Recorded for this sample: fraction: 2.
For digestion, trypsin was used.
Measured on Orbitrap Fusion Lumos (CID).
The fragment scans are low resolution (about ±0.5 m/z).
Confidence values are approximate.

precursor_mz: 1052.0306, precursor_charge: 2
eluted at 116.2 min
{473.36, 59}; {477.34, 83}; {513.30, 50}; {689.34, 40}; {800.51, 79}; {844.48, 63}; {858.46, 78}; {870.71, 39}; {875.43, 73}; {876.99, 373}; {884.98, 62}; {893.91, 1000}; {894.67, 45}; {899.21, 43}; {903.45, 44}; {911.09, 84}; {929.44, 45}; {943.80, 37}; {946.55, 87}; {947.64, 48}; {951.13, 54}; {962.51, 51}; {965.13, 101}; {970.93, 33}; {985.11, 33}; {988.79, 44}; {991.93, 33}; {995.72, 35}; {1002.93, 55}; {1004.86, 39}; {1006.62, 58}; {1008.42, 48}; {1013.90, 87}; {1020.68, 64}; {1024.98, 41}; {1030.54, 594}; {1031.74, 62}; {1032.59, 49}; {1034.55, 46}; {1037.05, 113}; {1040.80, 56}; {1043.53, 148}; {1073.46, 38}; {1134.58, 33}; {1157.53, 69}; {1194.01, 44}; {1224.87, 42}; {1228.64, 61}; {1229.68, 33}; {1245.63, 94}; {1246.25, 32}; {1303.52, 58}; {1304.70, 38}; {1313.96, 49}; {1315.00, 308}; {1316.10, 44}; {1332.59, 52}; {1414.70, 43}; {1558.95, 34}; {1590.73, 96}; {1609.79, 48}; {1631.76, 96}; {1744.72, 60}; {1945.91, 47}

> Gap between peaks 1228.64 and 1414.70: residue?
The gap is 186.06, which matches tryptophan (W), residue mass 186.08.

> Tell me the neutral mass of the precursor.
A neutral mass of 2102.047 Da follows from (m/z − 1.00728) × 2.

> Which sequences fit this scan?
[TMT6plex]-ELGC[Carbamidomethyl]WAVEEMGVPVAAR
Assignment confidence: high, 99%

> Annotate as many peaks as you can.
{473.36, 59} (none); {477.34, 83} (none); {513.30, 50} (y5); {689.34, 40} (b4); {800.51, 79} (y8); {844.48, 63} (none); {858.46, 78} (none); {870.71, 39} (none); {875.43, 73} (b5); {876.99, 373} (none); {884.98, 62} (none); {893.91, 1000} (none); {894.67, 45} (none); {899.21, 43} (none); {903.45, 44} (none); {911.09, 84} (none); {929.44, 45} (y9); {943.80, 37} (none); {946.55, 87} (b6); {947.64, 48} (b6 iso1); {951.13, 54} (none); {962.51, 51} (none); {965.13, 101} (none); {970.93, 33} (none); {985.11, 33} (none); {988.79, 44} (none); {991.93, 33} (none); {995.72, 35} (none); {1002.93, 55} (none); {1004.86, 39} (none); {1006.62, 58} (none); {1008.42, 48} (none); {1013.90, 87} (none); {1020.68, 64} (none); {1024.98, 41} (none); {1030.54, 594} (none); {1031.74, 62} (none); {1032.59, 49} (none); {1034.55, 46} (none); {1037.05, 113} (none); {1040.80, 56} (none); {1043.53, 148} (none); {1073.46, 38} (none); {1134.58, 33} (none); {1157.53, 69} (none); {1194.01, 44} (none); {1224.87, 42} (none); {1228.64, 61} (y12); {1229.68, 33} (y12 iso1); {1245.63, 94} (none); {1246.25, 32} (none); {1303.52, 58} (b9); {1304.70, 38} (b9 iso1); {1313.96, 49} (none); {1315.00, 308} (none); {1316.10, 44} (none); {1332.59, 52} (none); {1414.70, 43} (y13); {1558.95, 34} (none); {1590.73, 96} (b12); {1609.79, 48} (none); {1631.76, 96} (y15); {1744.72, 60} (none); {1945.91, 47} (none)

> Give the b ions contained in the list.
b4, b5, b6, b9 and b12.

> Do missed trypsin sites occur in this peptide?
None.